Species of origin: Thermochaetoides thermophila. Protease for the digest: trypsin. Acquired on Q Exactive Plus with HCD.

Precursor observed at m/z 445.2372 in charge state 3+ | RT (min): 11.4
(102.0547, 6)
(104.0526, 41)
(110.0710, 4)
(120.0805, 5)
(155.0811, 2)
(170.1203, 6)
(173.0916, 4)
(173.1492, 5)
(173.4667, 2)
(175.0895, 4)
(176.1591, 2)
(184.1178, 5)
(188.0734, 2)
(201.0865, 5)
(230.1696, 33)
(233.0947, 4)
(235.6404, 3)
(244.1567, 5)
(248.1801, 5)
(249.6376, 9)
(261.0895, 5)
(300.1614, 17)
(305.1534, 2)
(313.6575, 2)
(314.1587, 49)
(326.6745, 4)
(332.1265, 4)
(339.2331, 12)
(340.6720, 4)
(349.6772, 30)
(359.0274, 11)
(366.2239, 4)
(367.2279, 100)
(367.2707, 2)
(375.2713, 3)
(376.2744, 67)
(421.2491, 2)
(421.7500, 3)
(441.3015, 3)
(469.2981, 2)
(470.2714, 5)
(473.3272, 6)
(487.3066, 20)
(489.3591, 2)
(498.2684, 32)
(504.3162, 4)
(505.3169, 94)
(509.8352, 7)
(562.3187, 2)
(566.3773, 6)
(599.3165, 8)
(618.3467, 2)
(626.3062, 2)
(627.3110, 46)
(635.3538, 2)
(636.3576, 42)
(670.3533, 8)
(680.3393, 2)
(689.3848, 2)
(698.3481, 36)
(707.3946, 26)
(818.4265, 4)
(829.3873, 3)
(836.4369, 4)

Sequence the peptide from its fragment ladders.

The neutral mass calculated from the precursor m/z 445.2372 and charge 3+ is 1332.690 Da.

In the y series, reading runs from the C-terminus and begins at water plus a proton (19.018):
y1 376.2744: +357.2566 = K(+229.16)
y2 505.3169: +129.0425 = E
y3 636.3576: +131.0407 = M
y4 707.3946: +71.0370 = A
y5 836.4369: +129.0423 = E
Delta (MH+ - last y): 497.26 = a gap that could be H + M, after taking off the terminal +229.16

Start at 1.007 (a proton) and follow the b series from the N-terminus:
b1 367.2279: +366.2206 = H with the terminal +229.16
b2 498.2684: +131.0405 = M
b3 627.3110: +129.0426 = E
b4 698.3481: +71.0371 = A
b5 829.3873: +131.0392 = M
From the last b ion up to MH+ less water: 486.30 = a gap that could be E + K(+229.16)

Peptide matched to the spectrum: (tmt)-HMEAMEK(tmt), computed mass 1332.694 Da.

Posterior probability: 0.99
Peak identities: 367.23 (b_1); 505.32 (y_2); 376.27 (y_1); 314.16 (b_3++); 627.31 (b_3); 636.36 (y_3); 104.05 (imm M); 698.35 (b_4); 230.17 (cleaved tag); 498.27 (b_2); 349.68 (b_4++); 707.39 (y_4); 487.31 (y_2-H2O); 339.23 (a_1); 249.64 (b_2++); 670.35 (a_4); 599.32 (a_3); 102.05 (imm E); 261.09 (internal ME); 201.09 (internal EA); 184.12 (b_1++); 244.16 (y_2-H2O++); 470.27 (a_2); 233.09 (internal ME-CO); 173.09 (internal EA-CO); 332.13 (internal MEA); 818.43 (y_5-H2O); 110.07 (imm H); 836.44 (y_5); 340.67 (b_4-H2O++); 829.39 (b_5); 305.15 (b_3-H2O++); 680.34 (b_4-H2O); 689.38 (y_4-H2O); 618.35 (y_3-H2O)